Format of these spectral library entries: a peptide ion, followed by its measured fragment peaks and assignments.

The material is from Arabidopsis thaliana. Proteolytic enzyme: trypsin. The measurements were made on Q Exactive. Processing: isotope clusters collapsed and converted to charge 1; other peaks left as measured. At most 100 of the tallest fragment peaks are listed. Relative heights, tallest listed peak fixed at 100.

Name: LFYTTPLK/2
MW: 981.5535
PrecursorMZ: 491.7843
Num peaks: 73
120.081 37 imm. F
129.102 26 y1-H2O
130.086 6 y1-NH3
136.076 16 imm. Y
136.563 1
139.893 1
142.122 3
144.565 3
147.113 7 y1
153.877 1
156.290 1
157.755 1
159.092 3
172.452 2
175.119 3
182.445 2
183.113 3
184.449 2
187.144 13
195.088 4
197.128 6
201.087 5
201.123 11
203.102 5 int(TT)
215.139 4
228.171 2
229.118 24
231.098 14
233.165 48 a2
235.009 2
253.018 3
260.197 4 y2
261.159 12 b2
266.959 5
302.134 17
316.149 2
320.773 2
326.104 2
330.164 2
330.990 2
333.188 13
339.423 2
357.250 44 y3
371.135 3
381.250 3
402.942 2
409.245 3
416.253 2
416.755 3
444.313 3
444.342 3
458.297 5 y4
465.225 2
480.226 3
480.256 35
541.334 8 y5-H2O
559.344 16 y5
572.306 2
620.869 3
629.875 5
666.337 11
680.397 13
685.396 4
704.400 4 y6-H2O
722.408 100 y6
734.440 4
753.366 58
831.496 69
846.483 5
868.395 43
869.477 23 y7
980.886 3
985.293 2
Match confidence: confident

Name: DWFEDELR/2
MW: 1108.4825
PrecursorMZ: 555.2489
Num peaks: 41
129.244 3
139.456 2
143.045 4
150.093 2
165.564 2
168.925 2
175.118 4 y1
177.190 2
177.589 2
185.400 3
187.086 3
195.338 2
195.830 2
201.957 3
203.121 3
208.596 2
209.432 3
232.284 4
234.198 2
244.269 3
255.166 2
274.118 36 a2
284.102 13 b2-H2O
288.201 4 y2
302.113 8 b2
344.405 3
349.183 3
413.265 3
417.245 3 y3
429.708 3
446.686 4
448.255 6
522.170 3
532.272 11 y4
660.323 6
661.314 29 y5
731.401 9
759.269 4
808.380 100 y6
969.995 4
1433.693 41
Match confidence: confident

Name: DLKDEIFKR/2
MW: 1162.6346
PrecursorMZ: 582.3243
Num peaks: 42
129.102 10
130.086 2
131.847 2
136.075 2
175.118 3 y1
189.005 2
192.223 2
201.122 15 a2
204.788 2
225.231 2
226.120 2
229.117 3 b2
232.668 2
233.682 2
251.079 2
265.535 2
307.571 2
316.416 3
330.097 2
331.023 2
368.015 3
441.573 7
450.280 4 y3
459.756 3 y7-NH3^2
468.268 18 y7^2
472.240 3 b4
479.765 3
479.998 3
497.542 3
563.364 3 y4
573.816 5
665.089 3
692.404 12 y5
807.433 45 y6
822.393 8
861.683 3
921.390 3
927.237 3
935.529 15 y7
1048.612 31 y8
1057.431 3
1163.637 100 precursor
Match confidence: confident